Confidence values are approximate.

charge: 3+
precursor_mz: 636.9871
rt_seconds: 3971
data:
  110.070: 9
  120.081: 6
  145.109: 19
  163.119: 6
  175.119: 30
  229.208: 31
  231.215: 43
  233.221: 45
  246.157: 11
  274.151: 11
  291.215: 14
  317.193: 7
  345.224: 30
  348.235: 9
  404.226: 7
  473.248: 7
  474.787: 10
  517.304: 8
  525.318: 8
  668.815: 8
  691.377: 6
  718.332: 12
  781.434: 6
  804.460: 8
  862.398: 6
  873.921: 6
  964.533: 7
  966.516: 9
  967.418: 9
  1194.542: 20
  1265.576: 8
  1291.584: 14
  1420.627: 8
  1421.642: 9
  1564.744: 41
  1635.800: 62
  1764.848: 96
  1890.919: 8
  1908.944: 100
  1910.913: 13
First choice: [+144.1021]-EAGATEQNINAAIDAVR with a sodium ion in place of a proton (+21.982 Da) (unlocalised)
Match confidence: 90%
Peak assignments: 1908.944 is precursor | 1635.800 is b15 | 1564.744 is b14 | 175.119 is y1 | 345.224 is y3 | 1194.542 is b10 | 145.109 is intact tag | 246.157 is a1 | 274.151 is b1 | 967.418 is b8 | 1265.576 is b11 | 473.248 is b4 | 317.193 is a2

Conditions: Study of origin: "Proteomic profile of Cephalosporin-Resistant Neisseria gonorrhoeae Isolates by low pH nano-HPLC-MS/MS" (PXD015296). Source species: Neisseria gonorrhoeae. Sample details: material: cells; medium: GC agar; time: 20 h growth; extract: whole-cell lysate, tryptic peptides; itraq channels: reference strain ATCC 49226 (114) and three cephalosporin-resistant clinical isolates (115, 116, 117). Peptides were produced with trypsin as the protease. Tandem mass spectra were obtained on Q Exactive.